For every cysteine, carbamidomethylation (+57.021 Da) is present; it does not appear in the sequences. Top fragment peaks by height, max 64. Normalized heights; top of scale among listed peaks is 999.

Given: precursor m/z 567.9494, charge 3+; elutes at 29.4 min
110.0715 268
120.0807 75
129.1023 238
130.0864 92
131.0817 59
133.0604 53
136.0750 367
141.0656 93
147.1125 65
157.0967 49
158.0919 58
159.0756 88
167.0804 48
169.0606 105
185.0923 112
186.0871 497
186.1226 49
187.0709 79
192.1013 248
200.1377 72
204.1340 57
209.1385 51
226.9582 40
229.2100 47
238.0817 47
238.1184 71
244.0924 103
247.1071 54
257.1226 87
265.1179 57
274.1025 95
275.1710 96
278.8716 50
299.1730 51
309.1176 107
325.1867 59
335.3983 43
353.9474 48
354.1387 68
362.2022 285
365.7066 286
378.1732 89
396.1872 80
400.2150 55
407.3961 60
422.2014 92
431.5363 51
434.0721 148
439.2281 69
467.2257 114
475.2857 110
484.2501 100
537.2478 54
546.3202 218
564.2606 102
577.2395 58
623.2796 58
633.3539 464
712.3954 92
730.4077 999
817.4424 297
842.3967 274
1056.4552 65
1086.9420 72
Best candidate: ANANLSADQSPSALSAGK, confident, 99%
Mods: none | Elemental formula: C69H116N22O28 | Monoisotopic mass: 1700.8329 Da | Protein match: PDZ and LIM domain protein 5 (PDLIM5, Q96HC4) | Position in protein: 181-198 | Protein's organism: Homo sapiens | Neutral mass: 1700.826 Da
Ions assigned: 147.1125 (y1), 204.1340 (y2), 275.1710 (y3), 362.2022 (y4), 475.2857 (y5), 546.3202 (y6), 633.3539 (y7), 730.4077 (y8), 365.7066 (y8²⁺), 817.4424 (y9), 186.0871 (b2), 257.1226 (b3), 484.2501 (b5), 129.1023 (y1-H2O), 130.0864 (y1-NH3), 186.1226 (y2-H2O), 712.3954 (y8-H2O), 400.2150 (y9-H2O²⁺), 169.0606 (b2-NH3), 354.1387 (b4-NH3), 467.2257 (b5-NH3), 158.0919 (a2), 131.0817 (SA-CO internal), 141.0656 (SA-H2O internal), 157.0967 (SP-CO internal), 159.0756 (SA internal), 167.0804 (SP-H2O internal), 185.0923 (SP internal), 187.0709 (AD internal), 244.0924 (DQ internal), 274.1025 (SAD internal), 299.1730 (ANL internal)

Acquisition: The sample originates from Homo sapiens. Peptides were fragmented with HCD.